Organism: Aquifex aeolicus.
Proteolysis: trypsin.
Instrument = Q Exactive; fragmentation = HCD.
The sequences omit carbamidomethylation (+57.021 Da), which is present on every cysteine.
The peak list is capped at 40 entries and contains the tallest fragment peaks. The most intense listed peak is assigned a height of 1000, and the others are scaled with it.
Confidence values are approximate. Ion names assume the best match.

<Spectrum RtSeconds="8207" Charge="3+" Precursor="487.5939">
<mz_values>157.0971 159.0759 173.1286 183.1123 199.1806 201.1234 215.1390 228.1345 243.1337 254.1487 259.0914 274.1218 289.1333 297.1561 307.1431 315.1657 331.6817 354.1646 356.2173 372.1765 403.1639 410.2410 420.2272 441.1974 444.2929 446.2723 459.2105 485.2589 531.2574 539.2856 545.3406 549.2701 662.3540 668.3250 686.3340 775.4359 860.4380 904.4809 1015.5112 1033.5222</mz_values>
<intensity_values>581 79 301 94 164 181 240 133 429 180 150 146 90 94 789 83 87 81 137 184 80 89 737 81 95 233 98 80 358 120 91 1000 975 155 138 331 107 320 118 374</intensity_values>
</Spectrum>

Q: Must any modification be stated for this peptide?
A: No, none.

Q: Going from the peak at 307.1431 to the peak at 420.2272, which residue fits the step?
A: Here the gap is 113.0841, a match for leucine or isoleucine (L/I) with its residue mass of 113.0841.

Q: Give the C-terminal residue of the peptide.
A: Lysine (K).

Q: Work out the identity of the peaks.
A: 549.2701 -> y4, 662.3540 -> y5, 307.1431 -> y2, 420.2272 -> y3, 157.0971 -> b2, 243.1337 -> internal IE, 1033.5222 -> y8, 531.2574 -> y4-H2O, 775.4359 -> y6, 904.4809 -> y7, 173.1286 -> internal SI-CO, 215.1390 -> internal IE-CO, 372.1765 -> internal IEE, 201.1234 -> internal SI, 668.3250 -> b7-H2O, 259.0914 -> internal EE, 274.1218 -> internal LC, 686.3340 -> b7, 356.2173 -> internal ELL, 228.1345 -> b3, 539.2856 -> b6-H2O, 1015.5112 -> y8-H2O, 459.2105 -> internal SIEE, 297.1561 -> b4-H2O, 183.1123 -> internal SI-H2O, 289.1333 -> y2-H2O, 410.2410 -> b5-H2O, 331.6817 -> y5++, 315.1657 -> b4, 354.1646 -> internal IEE-H2O, 403.1639 -> internal ELC, 485.2589 -> internal IEEL, 159.0759 -> internal AS

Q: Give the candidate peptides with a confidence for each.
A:
  GVASIEELLELCK: 99%

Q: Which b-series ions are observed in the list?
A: b2, b3, b4 and b7.

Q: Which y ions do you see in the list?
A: y2, y3, y4, y5, y6, y7 and y8.